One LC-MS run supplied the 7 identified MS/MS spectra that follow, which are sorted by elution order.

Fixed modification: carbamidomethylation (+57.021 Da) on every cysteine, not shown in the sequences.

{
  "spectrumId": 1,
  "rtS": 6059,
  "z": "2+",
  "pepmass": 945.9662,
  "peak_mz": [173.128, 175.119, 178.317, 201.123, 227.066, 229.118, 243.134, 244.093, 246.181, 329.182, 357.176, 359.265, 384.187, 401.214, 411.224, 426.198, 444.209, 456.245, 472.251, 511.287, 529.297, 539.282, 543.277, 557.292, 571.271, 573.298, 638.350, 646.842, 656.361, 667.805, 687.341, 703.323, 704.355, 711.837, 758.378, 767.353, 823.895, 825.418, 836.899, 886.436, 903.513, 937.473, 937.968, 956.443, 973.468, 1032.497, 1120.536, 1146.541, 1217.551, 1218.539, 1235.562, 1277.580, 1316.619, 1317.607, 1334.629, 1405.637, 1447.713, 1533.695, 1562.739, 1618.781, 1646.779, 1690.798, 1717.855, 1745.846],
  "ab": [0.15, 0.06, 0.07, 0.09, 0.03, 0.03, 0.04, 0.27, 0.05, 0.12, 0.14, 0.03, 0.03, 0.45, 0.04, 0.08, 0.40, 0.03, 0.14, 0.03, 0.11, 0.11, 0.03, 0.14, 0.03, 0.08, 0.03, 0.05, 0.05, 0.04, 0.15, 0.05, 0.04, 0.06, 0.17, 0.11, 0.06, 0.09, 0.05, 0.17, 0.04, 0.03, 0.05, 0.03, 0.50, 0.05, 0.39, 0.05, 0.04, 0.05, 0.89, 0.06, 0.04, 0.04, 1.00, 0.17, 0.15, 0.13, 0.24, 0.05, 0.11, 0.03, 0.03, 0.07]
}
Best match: SIQDIVDFSQANTAPER, probability 99%
Chemical formula: C80H127N23O30 | Calculated mass: 1889.9119 Da | Precursor error: +3.1 ppm | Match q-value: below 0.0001 | Stretches of unproven order: S1-I2, P15-E16
Explained peaks: 173.13 = a2 | 175.12 = y1 | 201.12 = b2 | 229.12 = int. DI | 244.09 = int. QD | 329.18 = b3 | 357.18 = int. IQD | 384.19 = y3-NH3 | 401.21 = y3 | 426.20 = b4-H2O | 444.21 = b4 | 456.25 = int. QDIV | 472.25 = y4 | 529.30 = a5 | 539.28 = b5-H2O | 557.29 = b5 | 573.30 = y5 | 638.35 = b6-H2O | 656.36 = b6 | 687.34 = y6 | 758.38 = y7 | 836.90 = y15-H2O²⁺ | 886.44 = y8 | 956.44 = y9-NH3 | 973.47 = y9 | 1120.54 = y10 | 1217.55 = y11-H2O | 1218.54 = y11-NH3 | 1235.56 = y11 | 1316.62 = y12-H2O | 1317.61 = y12-NH3 | 1334.63 = y12 | 1447.71 = y13 | 1562.74 = y14 | 1690.80 = y15

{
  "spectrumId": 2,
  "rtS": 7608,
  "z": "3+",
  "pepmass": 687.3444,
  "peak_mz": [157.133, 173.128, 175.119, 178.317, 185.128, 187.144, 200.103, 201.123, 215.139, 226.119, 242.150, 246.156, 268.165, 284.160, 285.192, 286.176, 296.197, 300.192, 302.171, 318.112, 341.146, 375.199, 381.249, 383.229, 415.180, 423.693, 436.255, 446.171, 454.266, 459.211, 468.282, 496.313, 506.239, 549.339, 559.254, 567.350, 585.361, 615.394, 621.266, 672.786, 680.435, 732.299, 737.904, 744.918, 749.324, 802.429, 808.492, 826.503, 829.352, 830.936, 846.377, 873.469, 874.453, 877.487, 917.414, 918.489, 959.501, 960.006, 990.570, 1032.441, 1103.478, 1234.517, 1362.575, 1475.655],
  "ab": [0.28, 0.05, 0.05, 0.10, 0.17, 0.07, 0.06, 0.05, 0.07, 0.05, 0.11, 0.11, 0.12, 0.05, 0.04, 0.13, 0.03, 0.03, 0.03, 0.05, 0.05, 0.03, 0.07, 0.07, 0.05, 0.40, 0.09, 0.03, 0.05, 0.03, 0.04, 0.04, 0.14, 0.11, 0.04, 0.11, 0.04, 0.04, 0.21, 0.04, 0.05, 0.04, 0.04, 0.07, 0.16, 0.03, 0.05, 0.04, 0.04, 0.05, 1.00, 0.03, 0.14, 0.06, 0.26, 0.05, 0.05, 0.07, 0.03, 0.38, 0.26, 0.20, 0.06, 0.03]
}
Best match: AITISVLQMADAPQDMEAR, probability 99%
Chemical formula: C86H146N24O30S2 | Calculated mass: 2059.0078 Da | Precursor error: +1.7 ppm | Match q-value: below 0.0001 | Stretches of unproven order: A1-I2, I4-V6
Explained peaks: 157.13 = a2 | 173.13 = int. IS-CO | 175.12 = y1 | 185.13 = b2 | 187.14 = int. IT-CO | 201.12 = int. IS | 215.14 = int. IT | 226.12 = int. PQ | 242.15 = int. LQ | 246.16 = y2 | 268.17 = b3-H2O | 284.16 = int. TIS-H2O | 286.18 = b3 | 300.19 = int. ISV | 302.17 = int. TIS | 318.11 = int. MAD | 341.15 = int. PQD | 375.20 = y3 | 381.25 = b4-H2O | 415.18 = y7-NH3²⁺ | 423.69 = y7²⁺ | 446.17 = int. QMAD | 459.21 = y8²⁺ | 468.28 = b5-H2O | 506.24 = y4 | 567.35 = b6-H2O | 585.36 = b6 | 621.27 = y5 | 672.79 = y12-H2O²⁺ | 680.44 = b7-H2O | 732.30 = y6-NH3 | 749.32 = y6 | 808.49 = b8-H2O | 826.50 = b8 | 829.35 = y7-NH3 | 846.38 = y7 | 917.41 = y8 | 1032.44 = y9 | 1103.48 = y10 | 1234.52 = y11 | 1362.58 = y12 | 1475.66 = y13
Looks chimeric with: AAGLSGEVEQQLFDALQRK (3+, m/z 687.37): 200.10 = b3 | 615.39 = y5 | 877.49 = y7 | 990.57 = y8

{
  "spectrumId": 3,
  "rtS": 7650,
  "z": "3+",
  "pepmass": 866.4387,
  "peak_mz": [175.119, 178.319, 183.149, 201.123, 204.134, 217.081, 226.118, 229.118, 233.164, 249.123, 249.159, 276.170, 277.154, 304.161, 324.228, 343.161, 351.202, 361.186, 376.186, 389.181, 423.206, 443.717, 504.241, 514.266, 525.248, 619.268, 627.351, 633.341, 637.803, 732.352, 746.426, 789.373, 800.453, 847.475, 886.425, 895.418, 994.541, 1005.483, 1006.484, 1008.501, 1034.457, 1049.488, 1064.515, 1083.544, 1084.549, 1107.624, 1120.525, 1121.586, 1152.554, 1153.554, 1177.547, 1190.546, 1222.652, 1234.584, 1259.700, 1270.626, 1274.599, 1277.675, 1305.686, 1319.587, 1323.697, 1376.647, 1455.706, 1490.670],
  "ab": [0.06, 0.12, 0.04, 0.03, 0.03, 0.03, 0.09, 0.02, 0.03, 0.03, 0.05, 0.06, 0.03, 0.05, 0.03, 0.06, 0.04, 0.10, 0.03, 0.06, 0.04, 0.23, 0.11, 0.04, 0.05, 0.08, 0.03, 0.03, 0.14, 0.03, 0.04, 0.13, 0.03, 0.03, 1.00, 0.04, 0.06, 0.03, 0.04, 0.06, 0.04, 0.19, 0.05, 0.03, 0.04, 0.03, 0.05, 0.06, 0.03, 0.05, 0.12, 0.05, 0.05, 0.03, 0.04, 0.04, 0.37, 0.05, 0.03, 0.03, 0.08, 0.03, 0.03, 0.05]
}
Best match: FKM[+15.9949]PILTFIDTPGAYPGIDAEER, probability 99%
Chemical formula: C119H181N27O36S | Calculated mass: 2596.2883 Da | Precursor error: +2.3 ppm | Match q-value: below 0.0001 | Stretches of unproven order: F1-K2, P4-I5, A20-E21
Explained peaks: 175.12 = y1 | 201.12 = int. ID-CO | 217.08 = int. DT | 226.12 = int. PGA | 229.12 = int. ID | 249.12 = int. TF | 276.17 = b2 | 304.16 = y2 | 324.23 = int. PIL | 376.19 = int. FID | 389.18 = int. PGAY | 423.21 = b3 | 443.72 = y8²⁺ | 504.24 = y4 | 525.25 = y9²⁺ | 619.27 = y5 | 633.34 = b5 | 637.80 = y12²⁺ | 732.35 = y6 | 746.43 = b6 | 789.37 = y7 | 847.48 = b7 | 886.43 = y8 | 994.54 = b8 | 1049.49 = y9 | 1107.62 = b9 | 1120.53 = y10 | 1152.55 = y21-H2O²⁺ | 1177.55 = y11 | 1222.65 = b10 | 1259.70 = b11-CH4SO | 1274.60 = y12 | 1305.69 = b11-H2O | 1323.70 = b11 | 1490.67 = y14
Looks chimeric with: LNDLGVIIDVSQMSTK (2+, m/z 866.96): 343.16 = b3 | 895.42 = y8 | 1008.50 = y9 | 1121.59 = y10 | 1277.68 = y12

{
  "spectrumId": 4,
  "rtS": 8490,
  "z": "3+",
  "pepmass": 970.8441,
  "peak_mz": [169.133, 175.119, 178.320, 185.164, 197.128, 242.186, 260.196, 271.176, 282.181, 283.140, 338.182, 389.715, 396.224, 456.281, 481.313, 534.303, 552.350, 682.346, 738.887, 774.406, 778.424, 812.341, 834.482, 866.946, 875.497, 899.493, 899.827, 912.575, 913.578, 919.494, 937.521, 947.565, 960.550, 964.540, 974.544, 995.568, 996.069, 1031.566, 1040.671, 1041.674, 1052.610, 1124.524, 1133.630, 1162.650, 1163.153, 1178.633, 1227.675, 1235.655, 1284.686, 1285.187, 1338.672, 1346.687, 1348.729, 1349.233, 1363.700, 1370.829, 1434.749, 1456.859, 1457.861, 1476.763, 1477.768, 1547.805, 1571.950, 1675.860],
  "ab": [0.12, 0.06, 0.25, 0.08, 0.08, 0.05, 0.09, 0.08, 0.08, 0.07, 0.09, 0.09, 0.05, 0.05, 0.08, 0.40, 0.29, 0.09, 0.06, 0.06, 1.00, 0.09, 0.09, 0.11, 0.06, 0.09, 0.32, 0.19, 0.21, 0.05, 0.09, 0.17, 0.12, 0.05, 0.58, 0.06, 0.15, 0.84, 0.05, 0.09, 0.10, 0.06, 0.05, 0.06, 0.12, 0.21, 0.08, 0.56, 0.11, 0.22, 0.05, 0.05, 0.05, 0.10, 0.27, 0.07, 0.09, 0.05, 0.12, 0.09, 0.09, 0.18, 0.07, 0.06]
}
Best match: KAAPLAPNALGEDDLAQGFGPVPFPVYR, probability 99%
Chemical formula: C135H204N34O38 | Calculated mass: 2909.5076 Da | Precursor error: +1.0 ppm | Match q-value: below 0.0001 | Stretches of unproven order: K1-A3, P4-L5, P7-A9, G11-E12, P21-V22, P23-F24, P25-V26
Explained peaks: 169.13 = int. PV-CO | 175.12 = y1 | 197.13 = int. PV | 271.18 = b3 | 282.18 = int. APL | 283.14 = int. APN | 338.18 = y2 | 389.72 = y6²⁺ | 396.22 = int. LAPN | 481.31 = b5 | 534.30 = y4 | 552.35 = b6 | 682.35 = b14²⁺ | 738.89 = b15²⁺ | 774.41 = b16²⁺ | 778.42 = y6 | 834.48 = b9 | 866.95 = b18²⁺ | 947.57 = b10 | 974.54 = y8 | 1031.57 = y9 | 1133.63 = b12 | 1178.63 = y10 | 1235.66 = y11 | 1346.69 = y12-NH3 | 1434.75 = y13 | 1476.76 = b15 | 1477.77 = b15 M+1 | 1547.81 = b16 | 1675.86 = b17
Looks chimeric with: VLKDEGYIAGYQISSEIKPLLSIELK (3+, m/z 969.54): 260.20 = y2 | 456.28 = b4 | 912.58 = y8 | 1040.67 = y9 | 1456.86 = y13

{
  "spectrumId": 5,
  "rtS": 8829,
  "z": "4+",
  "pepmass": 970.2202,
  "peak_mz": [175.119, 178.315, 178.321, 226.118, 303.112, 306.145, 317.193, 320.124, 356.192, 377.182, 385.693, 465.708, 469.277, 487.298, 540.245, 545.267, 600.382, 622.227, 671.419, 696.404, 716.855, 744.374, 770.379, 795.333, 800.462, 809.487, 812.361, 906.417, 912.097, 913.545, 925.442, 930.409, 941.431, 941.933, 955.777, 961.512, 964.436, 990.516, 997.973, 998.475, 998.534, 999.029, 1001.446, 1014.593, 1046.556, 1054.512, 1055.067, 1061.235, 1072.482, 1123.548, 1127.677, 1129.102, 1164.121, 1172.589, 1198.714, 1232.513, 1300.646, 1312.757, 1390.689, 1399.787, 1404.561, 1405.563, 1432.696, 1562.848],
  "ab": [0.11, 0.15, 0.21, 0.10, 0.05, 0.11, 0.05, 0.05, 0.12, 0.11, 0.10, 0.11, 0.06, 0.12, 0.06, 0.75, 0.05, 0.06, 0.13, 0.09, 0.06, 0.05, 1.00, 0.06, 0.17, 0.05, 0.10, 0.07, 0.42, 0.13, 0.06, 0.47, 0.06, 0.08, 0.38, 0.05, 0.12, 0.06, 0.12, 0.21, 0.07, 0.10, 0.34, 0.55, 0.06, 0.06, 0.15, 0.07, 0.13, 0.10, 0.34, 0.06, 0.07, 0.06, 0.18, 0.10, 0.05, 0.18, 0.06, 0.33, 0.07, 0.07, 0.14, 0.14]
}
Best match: INQLQVLQTLQTTRDENIFAFGDCAACPQPGTDR, probability 90%
Chemical formula: C164H261N49O56S2 | Calculated mass: 3876.8523 Da | Precursor error: -0.2 ppm | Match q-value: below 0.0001 | Stretches of unproven order: I1-Q3, Q5-V6, Q8-N17, F19-A20, G22-D23, P28-Q29, P30-D33
Explained peaks: 175.12 = y1 | 226.12 = int. PQ | 303.11 = int. CAA | 320.12 = int. FGD | 356.19 = b3 | 377.18 = y7-NH3²⁺ | 385.69 = y7²⁺ | 465.71 = y8²⁺ | 469.28 = b4 | 545.27 = y5 | 696.40 = b6 | 770.38 = y7 | 809.49 = b7 | 930.41 = y8 | 998.53 = b17²⁺ | 999.03 = b17²⁺ M+1 | 1001.45 = y9 | 1046.56 = b18-NH3²⁺ | 1055.07 = b18²⁺ | 1072.48 = y10 | 1164.12 = b20²⁺ | 1232.51 = y11 | 1404.56 = y13 | 1405.56 = y13 M+1

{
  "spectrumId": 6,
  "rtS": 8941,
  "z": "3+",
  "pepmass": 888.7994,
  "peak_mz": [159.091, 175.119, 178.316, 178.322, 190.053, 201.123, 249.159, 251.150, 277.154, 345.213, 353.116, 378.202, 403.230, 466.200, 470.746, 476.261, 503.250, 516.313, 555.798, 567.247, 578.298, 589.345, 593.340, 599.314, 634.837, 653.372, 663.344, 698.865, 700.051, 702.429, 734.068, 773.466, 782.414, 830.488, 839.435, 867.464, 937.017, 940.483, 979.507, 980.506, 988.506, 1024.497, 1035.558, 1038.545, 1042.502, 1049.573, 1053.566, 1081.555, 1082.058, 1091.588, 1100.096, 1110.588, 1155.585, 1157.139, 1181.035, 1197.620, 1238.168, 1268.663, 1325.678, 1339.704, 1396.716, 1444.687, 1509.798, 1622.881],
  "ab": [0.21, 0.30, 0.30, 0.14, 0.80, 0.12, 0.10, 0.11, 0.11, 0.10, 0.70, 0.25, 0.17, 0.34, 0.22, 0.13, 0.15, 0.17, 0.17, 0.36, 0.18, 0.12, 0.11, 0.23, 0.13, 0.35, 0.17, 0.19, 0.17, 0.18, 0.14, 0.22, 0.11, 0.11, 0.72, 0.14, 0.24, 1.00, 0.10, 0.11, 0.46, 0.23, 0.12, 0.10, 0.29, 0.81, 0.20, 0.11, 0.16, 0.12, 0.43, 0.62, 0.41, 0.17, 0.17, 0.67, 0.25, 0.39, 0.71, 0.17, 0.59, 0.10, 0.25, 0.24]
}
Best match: [+42.0106]-M[+15.9949]YLTPQHILLAGASGLTGEHLLDR, probability 99%
Chemical formula: C118H190N32O36S | Calculated mass: 2663.3741 Da | Precursor error: +0.8 ppm | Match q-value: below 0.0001 | Stretches of unproven order: P5-Q6, H7-I8, L22-D23
Explained peaks: 175.12 = y1 | 190.05 = b1 | 249.16 = int. YL-CO | 251.15 = int. HI | 277.15 = int. YL | 353.12 = b2 | 378.20 = int. YLT | 403.23 = y3 | 466.20 = b3 | 470.75 = y8²⁺ | 476.26 = int. PQHI | 503.25 = b4-CH4SO | 516.31 = y4 | 555.80 = y10²⁺ | 567.25 = b4 | 578.30 = b9²⁺ | 589.35 = int. PQHIL | 599.31 = y11²⁺ | 634.84 = b10²⁺ | 653.37 = y5 | 663.34 = y13²⁺ | 698.87 = b12²⁺ | 702.43 = int. PQHILL | 782.41 = y6 | 839.44 = y7 | 867.46 = precursor-CH4SO³⁺ | 937.02 = y18²⁺ | 940.48 = y8 | 1024.50 = b8-H2O | 1035.56 = y9-H2O | 1042.50 = b8 | 1049.57 = y20²⁺ | 1053.57 = y9 | 1091.59 = y21-NH3²⁺ | 1100.10 = y21²⁺ | 1110.59 = y10 | 1155.59 = b9 | 1197.62 = y11 | 1238.17 = y23²⁺ | 1268.66 = b10 | 1325.68 = y13 | 1339.70 = b11 | 1396.72 = b12 | 1509.80 = y15 | 1622.88 = y16

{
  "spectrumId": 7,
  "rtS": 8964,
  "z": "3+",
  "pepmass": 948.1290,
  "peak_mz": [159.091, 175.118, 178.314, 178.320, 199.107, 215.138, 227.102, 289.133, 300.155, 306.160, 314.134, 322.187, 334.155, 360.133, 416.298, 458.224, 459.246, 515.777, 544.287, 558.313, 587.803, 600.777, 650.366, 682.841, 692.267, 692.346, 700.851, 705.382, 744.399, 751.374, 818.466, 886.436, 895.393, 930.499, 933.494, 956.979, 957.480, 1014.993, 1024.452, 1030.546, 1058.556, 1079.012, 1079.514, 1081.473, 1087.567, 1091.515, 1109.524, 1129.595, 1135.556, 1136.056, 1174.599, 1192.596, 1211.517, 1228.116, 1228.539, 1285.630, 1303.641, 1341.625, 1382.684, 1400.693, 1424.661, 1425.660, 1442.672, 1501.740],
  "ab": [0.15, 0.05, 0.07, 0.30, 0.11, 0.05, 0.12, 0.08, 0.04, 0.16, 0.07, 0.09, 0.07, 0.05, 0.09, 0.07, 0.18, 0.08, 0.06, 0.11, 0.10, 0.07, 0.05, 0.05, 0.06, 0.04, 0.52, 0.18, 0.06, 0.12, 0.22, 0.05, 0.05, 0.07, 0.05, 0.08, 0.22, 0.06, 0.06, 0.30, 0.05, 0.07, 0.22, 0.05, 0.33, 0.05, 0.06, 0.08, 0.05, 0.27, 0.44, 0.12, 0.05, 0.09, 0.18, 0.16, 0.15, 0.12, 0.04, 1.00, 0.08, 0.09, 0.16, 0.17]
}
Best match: WFNDEKGFGFITPESGPDLFVHFR, probability 99%
Chemical formula: C136H184N32O36 | Calculated mass: 2841.3551 Da | Precursor error: +3.5 ppm | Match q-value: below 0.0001 | Stretches of unproven order: W1-F2, N3-E5, K6-F8
Explained peaks: 159.09 = Imm-W | 175.12 = y1 | 199.11 = int. TP | 215.14 = int. IT | 227.10 = int. PE | 306.16 = a2 | 314.13 = int. PES | 322.19 = y2 | 334.16 = b2 | 459.25 = y3 | 515.78 = y8²⁺ | 544.29 = y9²⁺ | 558.31 = y4 | 587.80 = y10²⁺ | 692.27 = b5 | 700.85 = y12²⁺ | 705.38 = y5 | 751.37 = y13²⁺ | 818.47 = y6 | 933.49 = y7 | 1024.45 = b8 | 1030.55 = y8 | 1081.47 = b9 | 1087.57 = y9 | 1174.60 = y10 | 1211.52 = b10-NH3 | 1228.54 = b10 | 1285.63 = y11-H2O | 1303.64 = y11 | 1341.63 = b11 | 1382.68 = y12-H2O | 1400.69 = y12 | 1424.66 = b12-H2O | 1425.66 = b12-H2O M+1 | 1442.67 = b12 | 1501.74 = y13

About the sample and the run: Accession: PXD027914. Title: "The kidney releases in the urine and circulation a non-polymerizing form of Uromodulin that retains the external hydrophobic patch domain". The study asks whether a non-polymerizing form of uromodulin that keeps the external hydrophobic patch (THP+EHP) exists in urine and serum. Uromodulin was immunoprecipitated from human urine (after removing polymerizing THP) or from serum and digested with trypsin or chymotrypsin to map its C terminus by LC-MS/MS with different fragmentation modes. Conditions of this sample: organism: Homo sapiens; method: Orbitrap Fusion Lumos, trypsin digest, EThcD. Cleaved with trypsin. Precursors were fragmented using HCD.